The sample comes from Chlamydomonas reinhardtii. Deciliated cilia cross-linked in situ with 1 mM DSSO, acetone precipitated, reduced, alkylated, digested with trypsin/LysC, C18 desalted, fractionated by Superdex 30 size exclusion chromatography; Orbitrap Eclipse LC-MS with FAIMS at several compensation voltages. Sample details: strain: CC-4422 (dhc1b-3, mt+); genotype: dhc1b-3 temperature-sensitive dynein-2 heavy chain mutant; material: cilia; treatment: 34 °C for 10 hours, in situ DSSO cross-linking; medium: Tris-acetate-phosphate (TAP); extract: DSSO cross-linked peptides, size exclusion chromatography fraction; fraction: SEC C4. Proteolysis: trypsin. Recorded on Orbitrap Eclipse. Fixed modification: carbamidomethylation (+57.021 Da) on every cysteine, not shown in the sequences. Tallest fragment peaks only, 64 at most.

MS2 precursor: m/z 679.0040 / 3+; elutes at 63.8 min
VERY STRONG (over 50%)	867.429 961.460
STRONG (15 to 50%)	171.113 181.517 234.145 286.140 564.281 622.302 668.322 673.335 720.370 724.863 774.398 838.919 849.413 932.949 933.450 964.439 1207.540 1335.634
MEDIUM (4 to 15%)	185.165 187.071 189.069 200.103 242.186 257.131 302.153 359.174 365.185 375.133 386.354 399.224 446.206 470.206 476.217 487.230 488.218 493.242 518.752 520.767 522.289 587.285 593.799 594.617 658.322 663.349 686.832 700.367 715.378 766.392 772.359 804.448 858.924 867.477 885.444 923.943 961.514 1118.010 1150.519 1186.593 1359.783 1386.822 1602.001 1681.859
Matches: {"LGMGEVIKGWDEGVAQMSK": 0.99}
Elemental formula: C88H143N23O28S2; Calculated mass: 2033.9914 Da; Mass error: -0.6 ppm; Intensity explained: 84%; Cleavages seen: 17 of 18; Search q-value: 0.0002; Protein: peptidylprolyl isomerase (CHLRE_13g586300v5, A8HUK0); Residues: 51-69; Protein's organism: Chlamydomonas reinhardtii; Order not shown by the fragments: S18-K19
Fragment assignments:
mz,ion
171.11,b2
187.07,int. GE
189.07,int. GM
200.10,int. AQ
234.15,y2
242.19,int. IK
286.14,int. GEV
302.15,b3
359.17,b4
365.19,y3
375.13,int. GMGE
399.22,int. GEVI
470.21,b5-H2O
476.22,y4-NH3
487.23,int. KGWD
488.22,b5
493.24,y4
564.28,y5
587.29,b6
593.80,b11^2
622.30,y17^3
658.32,b12^2
663.35,y6
668.32,y12^2
673.34,prec-NH3^3
686.83,b13^2
700.37,b7
720.37,y7
724.86,y13^2
774.40,y14^2
838.92,y15^2
849.41,y8
858.92,y16-NH3^2
867.43,y16^2
867.48,b9-H2O
923.94,y17-H2O^2
932.95,y17^2
933.45,y17^2+i
961.46,y18^2
964.44,y9
1150.52,y10
1186.59,b11
1207.54,y11
1335.63,y12